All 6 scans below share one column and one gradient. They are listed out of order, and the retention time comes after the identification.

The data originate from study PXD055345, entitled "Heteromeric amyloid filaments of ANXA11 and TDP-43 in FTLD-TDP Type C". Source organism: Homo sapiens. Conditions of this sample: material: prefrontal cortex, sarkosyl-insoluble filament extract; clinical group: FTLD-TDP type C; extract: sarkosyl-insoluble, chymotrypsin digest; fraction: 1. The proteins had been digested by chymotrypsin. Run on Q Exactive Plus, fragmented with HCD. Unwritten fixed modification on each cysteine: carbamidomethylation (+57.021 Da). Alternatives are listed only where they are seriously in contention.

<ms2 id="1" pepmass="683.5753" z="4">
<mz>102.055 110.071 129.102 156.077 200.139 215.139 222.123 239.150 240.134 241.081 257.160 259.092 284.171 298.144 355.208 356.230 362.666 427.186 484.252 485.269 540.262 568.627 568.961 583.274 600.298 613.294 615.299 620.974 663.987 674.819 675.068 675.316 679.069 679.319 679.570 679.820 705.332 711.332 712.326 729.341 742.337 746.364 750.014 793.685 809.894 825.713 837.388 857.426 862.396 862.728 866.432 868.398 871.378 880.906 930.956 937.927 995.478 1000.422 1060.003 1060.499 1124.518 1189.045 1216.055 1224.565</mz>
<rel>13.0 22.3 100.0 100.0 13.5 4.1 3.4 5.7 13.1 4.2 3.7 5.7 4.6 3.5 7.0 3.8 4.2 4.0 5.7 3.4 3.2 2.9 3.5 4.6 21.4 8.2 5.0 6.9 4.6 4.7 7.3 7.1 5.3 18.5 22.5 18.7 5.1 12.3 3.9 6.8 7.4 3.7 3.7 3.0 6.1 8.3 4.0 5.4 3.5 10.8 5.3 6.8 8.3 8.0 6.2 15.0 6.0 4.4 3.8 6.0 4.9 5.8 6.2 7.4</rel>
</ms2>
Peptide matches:
#1 KQVEDEKNSFREQLEEEEEAKH [99%]
Identified fragments: immonium E = 102.055, immonium H = 110.071, y1 = 156.077, internal-AK = 200.139, b2-H2O = 239.150, b2-NH3 = 240.134, internal-EE-H2O = 241.081, b2 = 257.160, internal-EE = 259.092, y2 = 284.171, y5-H2O++ = 298.144, y3 = 355.208, b3 = 356.230, y6-H2O++ = 362.666, y7-H2O++ = 427.186, y4 = 484.252, b4 = 485.269, b13+++ = 540.262, b5-NH3 = 583.274, b5 = 600.298, y5 = 613.294, b15+++ = 620.974, b16+++ = 663.987, parent-H2O++++ = 679.069, parent-NH3++++ = 679.319, parent-NH3++++ M+1 = 679.570, parent-NH3++++ M+2 = 679.820, y17+++ = 711.332, b6 = 729.341, y6 = 742.337, b18+++ = 750.014, b13++ = 809.894, y20+++ = 825.713, y13++ = 837.388, b14++ = 866.432, y21+++ = 868.398, y7 = 871.378, y14++ = 880.906, b15++ = 930.956, y15++ = 937.927, b16++ = 995.478, y8 = 1000.422, b17++ = 1060.003, b17++ M+1 = 1060.499, b18++ = 1124.518, b19++ = 1189.045, b20-NH3++ = 1216.055, b20++ = 1224.565
RT (min): 43.1

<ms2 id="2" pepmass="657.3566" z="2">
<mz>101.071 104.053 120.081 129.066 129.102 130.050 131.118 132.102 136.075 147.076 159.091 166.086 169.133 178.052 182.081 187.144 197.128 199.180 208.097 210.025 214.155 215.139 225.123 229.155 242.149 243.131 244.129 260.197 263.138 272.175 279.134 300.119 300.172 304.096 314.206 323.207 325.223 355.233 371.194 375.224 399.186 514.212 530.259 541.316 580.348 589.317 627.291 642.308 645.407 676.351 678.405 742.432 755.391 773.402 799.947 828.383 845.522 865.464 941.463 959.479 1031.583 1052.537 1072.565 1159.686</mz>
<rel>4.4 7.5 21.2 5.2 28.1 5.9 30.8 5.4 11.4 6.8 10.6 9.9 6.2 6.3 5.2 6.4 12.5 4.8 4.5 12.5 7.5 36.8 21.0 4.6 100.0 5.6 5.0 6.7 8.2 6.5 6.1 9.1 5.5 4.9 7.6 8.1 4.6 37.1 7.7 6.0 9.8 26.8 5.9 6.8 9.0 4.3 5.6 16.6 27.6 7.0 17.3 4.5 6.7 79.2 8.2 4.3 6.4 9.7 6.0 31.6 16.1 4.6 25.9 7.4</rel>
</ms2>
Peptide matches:
#1 LQLWPSDVDKL [99%]
Identified fragments: immonium Q = 101.071, y1 = 132.102, immonium W = 159.091, a2 = 214.155, b2-NH3 = 225.123, b2 = 242.149, internal-DK = 244.129, y2 = 260.197, internal-LW-CO = 272.175, internal-PSD = 300.119, internal-LW = 300.172, b3 = 355.233, y3 = 375.224, internal-PSDV = 399.186, internal-PSDVD = 514.212, b4 = 541.316, y5 = 589.317, internal-PSDVDK = 642.308, y6 = 676.351, y7-H2O = 755.391, y7 = 773.402, y8-H2O = 941.463, y8 = 959.479, y9 = 1072.565
RT (min): 95.6

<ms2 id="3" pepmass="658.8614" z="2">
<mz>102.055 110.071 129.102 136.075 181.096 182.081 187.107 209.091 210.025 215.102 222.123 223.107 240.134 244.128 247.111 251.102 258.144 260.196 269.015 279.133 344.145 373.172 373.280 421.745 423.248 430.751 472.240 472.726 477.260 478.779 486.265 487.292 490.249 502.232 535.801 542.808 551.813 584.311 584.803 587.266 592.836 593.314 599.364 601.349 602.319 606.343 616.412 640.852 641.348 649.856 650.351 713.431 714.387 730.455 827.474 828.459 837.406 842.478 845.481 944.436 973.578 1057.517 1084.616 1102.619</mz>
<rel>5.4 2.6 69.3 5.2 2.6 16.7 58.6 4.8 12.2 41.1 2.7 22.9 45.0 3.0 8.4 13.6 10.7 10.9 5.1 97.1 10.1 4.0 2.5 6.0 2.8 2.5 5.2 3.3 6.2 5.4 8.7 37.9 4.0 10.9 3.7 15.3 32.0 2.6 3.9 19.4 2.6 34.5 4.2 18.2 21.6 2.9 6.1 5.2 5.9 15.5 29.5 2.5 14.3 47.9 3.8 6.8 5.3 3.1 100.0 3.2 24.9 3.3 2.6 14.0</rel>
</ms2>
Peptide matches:
#1 DVEKN[Deamidated]NSRIKL [99%]
Identified fragments: immonium E = 102.055, a2 = 187.107, b2 = 215.102, internal-EK-H2O = 240.134, internal-KN[Deamidated] = 244.128, internal-EK = 258.144, y2 = 260.196, b3 = 344.145, internal-EKN[Deamidated] = 373.172, y3 = 373.280, y7++ = 423.248, b4 = 472.240, b8++ = 472.726, y8-NH3++ = 478.779, y8++ = 487.292, y9-H2O++ = 542.808, y9++ = 551.813, b10-H2O++ = 584.311, b10-NH3++ = 584.803, b5 = 587.266, y10-NH3++ = 592.836, b10++ = 593.314, y10++ = 601.349, y5 = 616.412, parent-H2O++ = 649.856, parent-NH3++ = 650.351, y6-NH3 = 713.431, y6 = 730.455, y7-H2O = 827.474, y7-NH3 = 828.459, y7 = 845.481, b8 = 944.436, y8 = 973.578, b9 = 1057.517, y9-H2O = 1084.616, y9 = 1102.619
RT (min): 33.3

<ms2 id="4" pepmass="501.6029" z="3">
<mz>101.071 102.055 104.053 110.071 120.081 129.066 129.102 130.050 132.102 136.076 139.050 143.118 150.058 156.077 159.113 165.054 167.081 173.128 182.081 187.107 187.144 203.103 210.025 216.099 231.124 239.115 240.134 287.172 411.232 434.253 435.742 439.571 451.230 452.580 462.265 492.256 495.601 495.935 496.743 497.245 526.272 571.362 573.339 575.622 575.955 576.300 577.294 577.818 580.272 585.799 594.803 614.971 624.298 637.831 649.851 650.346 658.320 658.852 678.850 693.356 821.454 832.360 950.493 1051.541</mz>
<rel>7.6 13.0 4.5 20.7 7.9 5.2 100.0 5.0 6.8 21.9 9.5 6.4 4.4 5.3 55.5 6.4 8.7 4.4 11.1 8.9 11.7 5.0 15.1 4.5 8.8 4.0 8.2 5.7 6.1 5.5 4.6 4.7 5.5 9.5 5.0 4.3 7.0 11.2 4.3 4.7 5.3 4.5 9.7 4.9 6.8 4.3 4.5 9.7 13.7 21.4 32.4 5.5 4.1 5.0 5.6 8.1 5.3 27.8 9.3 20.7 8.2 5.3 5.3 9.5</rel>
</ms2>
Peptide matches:
#1 SVKHTEKLEREF [99%]
Identified fragments: immonium E = 102.055, immonium H = 110.071, immonium F = 120.081, a2 = 159.113, b2 = 187.107, internal-HT = 239.115, y6++ = 411.232, b4-H2O = 434.253, y10+++ = 439.571, y3 = 451.230, b8++ = 462.265, parent-H2O+++ = 495.601, parent-H2O+++ M+1 = 495.935, y8++ = 526.272, y4 = 580.272, y9-H2O++ = 585.799, y9++ = 594.803, y10-H2O++ = 649.851, y10++ = 658.852, y5 = 693.356, y6 = 821.454, y7 = 950.493, y8 = 1051.541
RT (min): 21.6

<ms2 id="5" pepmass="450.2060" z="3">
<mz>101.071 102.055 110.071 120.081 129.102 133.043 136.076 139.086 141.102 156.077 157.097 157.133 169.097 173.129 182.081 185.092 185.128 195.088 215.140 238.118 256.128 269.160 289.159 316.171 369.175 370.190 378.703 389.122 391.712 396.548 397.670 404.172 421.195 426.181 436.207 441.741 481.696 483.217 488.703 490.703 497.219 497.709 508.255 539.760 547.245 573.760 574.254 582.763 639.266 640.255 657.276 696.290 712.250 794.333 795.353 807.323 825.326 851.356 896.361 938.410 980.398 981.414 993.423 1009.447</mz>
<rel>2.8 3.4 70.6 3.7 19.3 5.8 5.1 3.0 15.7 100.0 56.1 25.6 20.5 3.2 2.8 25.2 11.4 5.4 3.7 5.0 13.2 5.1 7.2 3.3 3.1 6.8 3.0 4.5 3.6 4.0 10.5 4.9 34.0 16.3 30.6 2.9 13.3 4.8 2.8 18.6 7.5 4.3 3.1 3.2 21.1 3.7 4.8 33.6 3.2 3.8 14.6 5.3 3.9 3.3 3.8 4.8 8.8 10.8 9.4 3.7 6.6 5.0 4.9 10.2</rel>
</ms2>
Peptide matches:
#1 SPAIEGHCNNIH [99%]
Identified fragments: immonium E = 102.055, immonium H = 110.071, immonium C(cam) = 133.043, internal-PA-CO = 141.102, y1 = 156.077, a2 = 157.097, internal-AI-CO = 157.133, internal-PA = 169.097, b2 = 185.092, internal-AI = 185.128, internal-GH = 195.088, b3-H2O = 238.118, b3 = 256.128, y2 = 269.160, internal-CNN = 389.122, y6++ = 397.670, y11+++ = 421.195, y7++ = 426.181, y8-H2O++ = 481.696, y8++ = 490.703, y9++ = 547.245, y10-H2O++ = 573.760, y10-NH3++ = 574.254, y10++ = 582.763, y5-NH3 = 640.255, y5 = 657.276, y6 = 794.333, y7 = 851.356, y8 = 980.398
RT (min): 18.8

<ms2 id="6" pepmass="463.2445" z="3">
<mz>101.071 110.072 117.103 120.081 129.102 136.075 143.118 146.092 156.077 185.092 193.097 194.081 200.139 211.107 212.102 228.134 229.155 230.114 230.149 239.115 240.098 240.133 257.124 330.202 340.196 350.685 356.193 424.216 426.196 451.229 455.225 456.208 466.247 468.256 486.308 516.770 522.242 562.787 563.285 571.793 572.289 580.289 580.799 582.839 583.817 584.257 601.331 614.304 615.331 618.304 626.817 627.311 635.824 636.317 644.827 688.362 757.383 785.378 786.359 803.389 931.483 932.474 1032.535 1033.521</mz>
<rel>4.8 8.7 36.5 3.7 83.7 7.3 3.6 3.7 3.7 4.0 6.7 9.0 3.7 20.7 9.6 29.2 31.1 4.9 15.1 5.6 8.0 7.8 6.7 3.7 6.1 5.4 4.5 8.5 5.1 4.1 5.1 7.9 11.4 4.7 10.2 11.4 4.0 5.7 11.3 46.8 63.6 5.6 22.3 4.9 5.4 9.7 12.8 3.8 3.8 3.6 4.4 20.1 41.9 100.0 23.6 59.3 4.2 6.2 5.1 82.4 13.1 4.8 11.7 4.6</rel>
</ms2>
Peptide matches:
#1 VQQTKN[Deamidated]SDRTPL [99%]
Identified fragments: immonium Q = 101.071, a2 = 200.139, b2-NH3 = 211.107, internal-QT-H2O = 212.102, b2 = 228.134, y2 = 229.155, internal-QT = 230.114, internal-TK = 230.149, internal-QQ = 257.124, y3 = 330.202, b6++ = 350.685, b3 = 356.193, y8++ = 466.247, y4 = 486.308, y9++ = 516.770, y10-H2O++ = 571.793, y10-NH3++ = 572.289, b10++ = 580.289, y10++ = 580.799, y5 = 601.331, y11-H2O++ = 635.824, y11-NH3++ = 636.317, y11++ = 644.827, y6 = 688.362, y7-H2O = 785.378, y7-NH3 = 786.359, y7 = 803.389, y8 = 931.483, y9 = 1032.535
RT (min): 19.9